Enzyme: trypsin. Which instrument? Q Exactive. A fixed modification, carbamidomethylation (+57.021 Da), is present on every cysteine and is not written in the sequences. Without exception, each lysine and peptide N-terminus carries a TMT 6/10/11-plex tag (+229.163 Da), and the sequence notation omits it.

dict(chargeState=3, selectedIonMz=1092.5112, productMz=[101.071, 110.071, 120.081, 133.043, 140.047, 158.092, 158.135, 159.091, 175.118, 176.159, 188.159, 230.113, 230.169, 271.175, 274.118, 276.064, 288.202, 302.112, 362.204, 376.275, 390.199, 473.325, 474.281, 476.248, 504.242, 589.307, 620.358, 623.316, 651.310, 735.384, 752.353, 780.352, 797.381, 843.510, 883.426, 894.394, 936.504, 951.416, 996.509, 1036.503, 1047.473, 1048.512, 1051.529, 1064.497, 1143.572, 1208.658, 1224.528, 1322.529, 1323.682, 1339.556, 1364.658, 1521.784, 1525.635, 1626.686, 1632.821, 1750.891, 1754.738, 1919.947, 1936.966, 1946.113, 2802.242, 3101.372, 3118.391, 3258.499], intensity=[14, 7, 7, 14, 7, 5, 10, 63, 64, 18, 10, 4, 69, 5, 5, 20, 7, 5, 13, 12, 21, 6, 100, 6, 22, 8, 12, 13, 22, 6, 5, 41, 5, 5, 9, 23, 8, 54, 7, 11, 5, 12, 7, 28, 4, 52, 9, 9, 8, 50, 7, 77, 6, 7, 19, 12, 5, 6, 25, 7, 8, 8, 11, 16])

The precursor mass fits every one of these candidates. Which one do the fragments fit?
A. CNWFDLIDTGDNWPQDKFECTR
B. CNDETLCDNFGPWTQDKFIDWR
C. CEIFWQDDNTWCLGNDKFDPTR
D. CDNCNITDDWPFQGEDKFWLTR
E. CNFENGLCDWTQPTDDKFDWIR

E (CNFENGLCDWTQPTDDKFDWIR). b and y ions matched: 4 for A, 6 for B, 3 for C, 3 for D and 22 for E.

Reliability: high
Peak annotations:
101.07: imm Q
120.08: imm F
133.04: imm C(cam)
158.09: y1-NH3
159.09: imm W
175.12: y1
230.11: int TQ
230.17: cleaved tag
271.18: y2-NH3
274.12: int DW-CO
276.06: int CD
288.20: y2
302.11: int DW
362.20: a1
390.20: b1
474.28: y3
476.25: a2
504.24: b2
589.31: y4
620.36: int DKF
623.32: a3
651.31: b3
735.38: int DDKF
752.35: a4
780.35: b4
894.39: b5
951.42: b6
1036.50: a7
1047.47: b7-NH3
1064.50: b7
1208.66: y7
1224.53: b8
1322.53: b9-NH3
1323.68: y8
1339.56: b9
1521.78: y10
1525.64: b10
1626.69: b11
1632.82: y11-NH3
1750.89: y12
1754.74: b12
1919.95: y13-NH3
1936.97: y13
2802.24: b19